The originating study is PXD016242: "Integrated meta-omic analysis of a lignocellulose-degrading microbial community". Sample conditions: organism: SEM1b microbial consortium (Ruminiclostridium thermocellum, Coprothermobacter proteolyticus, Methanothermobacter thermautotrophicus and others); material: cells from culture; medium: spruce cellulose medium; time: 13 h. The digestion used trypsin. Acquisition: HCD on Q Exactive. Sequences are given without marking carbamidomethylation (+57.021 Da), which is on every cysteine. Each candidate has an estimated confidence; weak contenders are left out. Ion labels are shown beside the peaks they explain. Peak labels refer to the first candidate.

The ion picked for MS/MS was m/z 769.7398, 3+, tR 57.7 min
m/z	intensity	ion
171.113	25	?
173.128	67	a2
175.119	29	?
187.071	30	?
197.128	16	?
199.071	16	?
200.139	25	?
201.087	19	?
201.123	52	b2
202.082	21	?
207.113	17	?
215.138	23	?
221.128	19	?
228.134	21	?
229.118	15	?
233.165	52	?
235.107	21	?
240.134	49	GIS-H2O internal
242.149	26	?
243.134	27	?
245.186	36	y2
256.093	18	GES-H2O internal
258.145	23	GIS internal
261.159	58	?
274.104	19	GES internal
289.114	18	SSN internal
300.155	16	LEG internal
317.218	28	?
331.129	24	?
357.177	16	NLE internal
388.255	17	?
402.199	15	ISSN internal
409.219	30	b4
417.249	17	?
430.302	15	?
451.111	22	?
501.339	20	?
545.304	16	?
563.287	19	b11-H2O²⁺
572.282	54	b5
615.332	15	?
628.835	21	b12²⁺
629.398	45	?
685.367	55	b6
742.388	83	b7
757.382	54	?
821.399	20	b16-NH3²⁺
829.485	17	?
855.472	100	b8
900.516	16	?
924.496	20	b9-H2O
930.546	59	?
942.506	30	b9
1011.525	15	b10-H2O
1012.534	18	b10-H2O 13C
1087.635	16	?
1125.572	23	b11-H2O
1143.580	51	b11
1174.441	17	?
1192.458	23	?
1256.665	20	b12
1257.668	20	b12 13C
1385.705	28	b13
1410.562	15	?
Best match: TVAHYLGISSNLEGESFLGSIL (probable)
Monoisotopic mass: 2306.1794 Da; Precursor mass error: +7.9 ppm; Source protein: Phosphopentomutase (deoB, A3DD83); Organism: Acetivibrio thermocellus